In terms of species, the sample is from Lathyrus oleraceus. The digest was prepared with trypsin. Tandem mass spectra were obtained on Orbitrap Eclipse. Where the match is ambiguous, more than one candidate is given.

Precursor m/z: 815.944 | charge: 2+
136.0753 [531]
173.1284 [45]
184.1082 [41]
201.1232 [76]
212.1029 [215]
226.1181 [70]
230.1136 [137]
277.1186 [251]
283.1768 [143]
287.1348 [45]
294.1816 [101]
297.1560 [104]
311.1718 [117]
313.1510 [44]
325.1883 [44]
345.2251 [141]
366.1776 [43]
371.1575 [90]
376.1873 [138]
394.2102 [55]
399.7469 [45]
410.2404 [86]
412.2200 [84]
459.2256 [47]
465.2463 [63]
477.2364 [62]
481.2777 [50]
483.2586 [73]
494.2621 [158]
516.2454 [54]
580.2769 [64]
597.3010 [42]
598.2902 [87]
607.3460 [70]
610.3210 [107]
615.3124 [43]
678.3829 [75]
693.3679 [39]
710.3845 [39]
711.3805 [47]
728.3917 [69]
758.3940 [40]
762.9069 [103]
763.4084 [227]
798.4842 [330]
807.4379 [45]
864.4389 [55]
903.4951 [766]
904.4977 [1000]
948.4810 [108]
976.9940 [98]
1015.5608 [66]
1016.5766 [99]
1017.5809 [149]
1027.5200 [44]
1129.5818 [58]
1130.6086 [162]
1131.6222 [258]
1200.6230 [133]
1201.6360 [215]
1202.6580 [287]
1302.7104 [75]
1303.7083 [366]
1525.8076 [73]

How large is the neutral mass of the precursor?
By the relation M = (m/z − 1.00728) × 2, M is 1629.873 Da.

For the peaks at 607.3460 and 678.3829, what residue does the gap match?
Taking the difference yields 71.0369, in agreement with alanine (A), residue mass 71.0371.

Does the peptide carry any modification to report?
None to report.

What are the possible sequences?
AGTVTANIPQAIAEFK
Reliability: secure, 99%

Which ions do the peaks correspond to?
b3-18 212.1029, b3 230.1136, int TAN 287.1348, y2 294.1816, int PQA 297.1560, b4-18 311.1718, int NIP 325.1883, int IPQA 410.2404, b5-18 412.2200, y4-17 477.2364, int PQAIA 481.2777, b6-18 483.2586, y4 494.2621, b7-18 597.3010, b7-17 598.2902, y5 607.3460, int PQAIAE 610.3210, b7 615.3124, y6 678.3829, b8-18 710.3845, b8 728.3917, precursor-17^2 807.4379, y8 903.4951, y9 1016.5766, y12 1302.7104